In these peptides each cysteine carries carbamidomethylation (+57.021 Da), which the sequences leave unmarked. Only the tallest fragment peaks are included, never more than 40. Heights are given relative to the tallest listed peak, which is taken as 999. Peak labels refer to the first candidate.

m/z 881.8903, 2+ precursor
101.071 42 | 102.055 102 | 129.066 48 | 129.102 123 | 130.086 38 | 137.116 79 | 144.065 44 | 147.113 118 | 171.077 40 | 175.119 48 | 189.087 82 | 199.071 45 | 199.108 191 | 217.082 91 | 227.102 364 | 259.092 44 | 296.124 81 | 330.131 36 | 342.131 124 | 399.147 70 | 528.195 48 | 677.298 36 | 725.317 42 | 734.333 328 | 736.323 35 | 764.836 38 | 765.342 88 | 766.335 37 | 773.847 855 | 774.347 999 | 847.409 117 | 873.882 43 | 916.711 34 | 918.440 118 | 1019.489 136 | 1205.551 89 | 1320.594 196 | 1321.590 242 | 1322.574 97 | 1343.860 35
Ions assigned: 101.07 GA-CO internal, 102.06 imm E, 129.07 GA internal, 129.10 y1-H2O, 130.09 y1-NH3, 147.11 y1, 189.09 a2, 199.07 b2-H2O, 199.11 TP internal, 217.08 b2, 227.10 PE internal, 296.12 b3-H2O, 342.13 PEN[Deamidated] internal, 399.15 PEN[Deamidated]G internal, 677.30 y6, 725.32 y14(2+), 734.33 y7, 764.84 y15-H2O(2+), 765.34 y15-NH3(2+), 773.85 y15(2+), 774.35 y15(2+) isotope, 847.41 y8, 918.44 y9, 1019.49 y10, 1205.55 y12, 1320.59 y13, 1321.59 y13 isotope
Proposed sequence: DTPEN[Deamidated]GETAIGAENSEK 0.99
Modified residues: deamidation on N5
Bond coverage: 10 of 16
Organism: Homo sapiens
Neutral mass: 1761.766 Da
Order not shown by the fragments: D1-T2, G6-E7, A12-E16

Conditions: Source species: Homo sapiens. Sample conditions: material: formalin-fixed paraffin-embedded tumor tissue; clinical group: diffuse large B-cell lymphoma; mixed: patient tumor and super-SILAC cell line standard; extract: tryptic peptides, strong anion exchange fractionation. Protease used: trypsin. Precursors were fragmented using HCD.